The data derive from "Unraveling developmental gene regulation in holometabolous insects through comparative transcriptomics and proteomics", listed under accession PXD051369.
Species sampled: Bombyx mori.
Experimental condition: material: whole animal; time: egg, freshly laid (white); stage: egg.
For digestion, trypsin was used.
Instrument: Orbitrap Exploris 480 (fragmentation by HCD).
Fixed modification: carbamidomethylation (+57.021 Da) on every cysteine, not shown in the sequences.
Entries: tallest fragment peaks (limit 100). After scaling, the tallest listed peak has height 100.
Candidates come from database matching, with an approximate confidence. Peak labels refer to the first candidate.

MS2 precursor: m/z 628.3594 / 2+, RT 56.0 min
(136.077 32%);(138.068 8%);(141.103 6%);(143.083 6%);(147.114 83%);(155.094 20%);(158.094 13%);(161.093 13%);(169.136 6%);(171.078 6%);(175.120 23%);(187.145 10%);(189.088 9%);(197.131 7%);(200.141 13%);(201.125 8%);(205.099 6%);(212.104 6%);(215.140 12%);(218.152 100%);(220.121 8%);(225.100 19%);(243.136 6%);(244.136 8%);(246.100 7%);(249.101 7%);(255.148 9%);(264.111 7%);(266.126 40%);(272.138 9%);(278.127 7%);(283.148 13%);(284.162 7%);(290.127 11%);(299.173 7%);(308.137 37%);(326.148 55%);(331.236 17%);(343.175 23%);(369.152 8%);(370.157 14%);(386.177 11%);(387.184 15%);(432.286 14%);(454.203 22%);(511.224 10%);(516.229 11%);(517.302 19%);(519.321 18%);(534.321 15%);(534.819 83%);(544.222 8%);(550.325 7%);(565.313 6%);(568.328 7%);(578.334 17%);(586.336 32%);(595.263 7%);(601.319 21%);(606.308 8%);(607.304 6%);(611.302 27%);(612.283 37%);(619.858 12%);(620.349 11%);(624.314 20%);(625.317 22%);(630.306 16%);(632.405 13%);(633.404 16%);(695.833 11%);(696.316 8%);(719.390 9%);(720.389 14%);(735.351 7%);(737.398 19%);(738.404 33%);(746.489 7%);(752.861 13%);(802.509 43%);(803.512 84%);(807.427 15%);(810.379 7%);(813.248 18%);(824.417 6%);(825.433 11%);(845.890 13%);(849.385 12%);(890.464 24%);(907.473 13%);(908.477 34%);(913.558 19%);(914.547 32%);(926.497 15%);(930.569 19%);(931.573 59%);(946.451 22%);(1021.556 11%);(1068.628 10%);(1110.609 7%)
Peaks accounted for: 147.114 = y(1); 161.093 = a(2); 171.078 = b(2)-H2O; 189.088 = b(2); 200.141 = y(2)-H2O; 201.125 = y(2)-NH3; 218.152 = y(2); 299.173 = internal QGL; 308.137 = b(3)-H2O; 326.148 = b(3); 331.236 = y(3); 432.286 = y(4); 519.321 = y(5); 534.321 = y(10)(2+); 606.308 = b(6)-H2O; 624.314 = b(6); 632.405 = y(6); 719.390 = b(7)-H2O; 737.398 = b(7); 802.509 = y(8); 907.473 = b(9)-H2O; 930.569 = y(9)
Sequences that fit: {"TSHQGLLSTIAK": "99%"}
PTMs: none | Matched intensity: 30% | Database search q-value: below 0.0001 | Neutral mass: 1254.704 Da | Residues whose order the peaks leave open: T1-S2, G5-L6